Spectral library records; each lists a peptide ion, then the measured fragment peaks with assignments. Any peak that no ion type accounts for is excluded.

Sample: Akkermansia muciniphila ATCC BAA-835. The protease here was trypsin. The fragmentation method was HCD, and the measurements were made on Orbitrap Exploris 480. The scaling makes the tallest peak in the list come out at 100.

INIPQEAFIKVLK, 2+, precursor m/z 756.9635
mass=228.1344;height=100 <b2>,
mass=1172.7057;height=86 <y10>,
mass=586.8558;height=64 <y10++>,
mass=129.1022;height=49 <y1-H2O>,
mass=120.0808;height=24 <imm F>,
mass=101.0710;height=15 <imm Q>,
mass=200.1394;height=14 <a2>,
mass=686.3511;height=11 <PQEAFI internal>,
mass=947.5894;height=10 <y8>,
mass=643.4027;height=10 <y11++>,
mass=147.1129;height=10 <y1>,
mass=211.1076;height=8 <b2-NH3>,
mass=818.5526;height=8 <y7>,
mass=341.2182;height=8 <b3>,
mass=1075.6539;height=7 <y9>,
mass=487.3601;height=6 <y4>,
mass=573.2640;height=6 <PQEAF internal>,
mass=426.1979;height=5 <PQEA internal>,
mass=260.1967;height=5 <y2>,
mass=130.0863;height=4 <y1-NH3>,
mass=600.4480;height=4 <y5>,
mass=359.2652;height=3 <y3>
Confidence: 0.99

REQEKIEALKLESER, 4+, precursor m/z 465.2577
mass=520.2360;height=100 <y4>,
mass=633.3206;height=96 <y5>,
mass=391.1936;height=58 <y3>,
mass=543.2521;height=54 <b4>,
mass=537.7936;height=52 <y9++>,
mass=671.3479;height=46 <b5>,
mass=594.3361;height=31 <y10++>,
mass=473.2722;height=25 <y8++>,
mass=761.4150;height=25 <y6>,
mass=175.1191;height=25 <y1>,
mass=392.7189;height=24 <b6++>,
mass=492.7578;height=23 <b8++>,
mass=528.7881;height=23 <y9-H2O++>,
mass=383.7142;height=20 <b6-H2O++>,
mass=414.2071;height=20 <b3>,
mass=549.3016;height=19 <b9++>,
mass=515.2560;height=19 <a4>,
mass=461.0029;height=18 <p-NH3++++>,
mass=613.3536;height=17 <b10++>,
mass=215.1393;height=16 <IE-CO internal>,
mass=381.2110;height=16 <y6++>,
mass=461.2543;height=16 <p-NH3++++ isotope>,
mass=243.1341;height=15 <IE internal>,
mass=460.7536;height=13 <p-H2O++++>,
mass=102.0552;height=12 <imm E>,
mass=314.1712;height=12 <IEA internal>,
mass=457.2433;height=12 <b7++>,
mass=286.1503;height=11 <b2>,
mass=502.2229;height=10 <y4-H2O>,
mass=446.9284;height=10 <b11+++>,
mass=526.2231;height=8 <b4-NH3>,
mass=1097.5947;height=8 <b9>,
mass=201.0865;height=8 <EA internal>,
mass=437.7542;height=8 <y7++>,
mass=242.1864;height=8 <KI internal>,
mass=945.5415;height=8 <y8>,
mass=317.1648;height=7 <y5++>,
mass=784.4332;height=7 <b6>,
mass=984.5223;height=7 <b8>,
mass=654.3138;height=6 <b5-NH3>,
mass=874.4971;height=6 <y7>,
mass=913.4786;height=6 <b7>,
mass=336.1763;height=5 <b5++>,
mass=112.0870;height=4 <imm R-NH3>,
mass=386.2132;height=4 <a3>,
mass=540.2939;height=4 <b9-H2O++>,
mass=489.9404;height=4 <b12+++>,
mass=374.1664;height=4 <y3-NH3>,
mass=585.3266;height=4 <y10-H2O++>,
mass=658.3814;height=3 <y11++>,
mass=173.0925;height=3 <EA-CO internal>,
mass=304.1629;height=3 <y2>,
mass=484.2507;height=3 <b8-NH3++>,
mass=1069.6029;height=3 <a9>,
mass=503.2162;height=3 <y4-NH3>,
mass=448.2382;height=3 <b7-H2O++>
Confidence: 0.99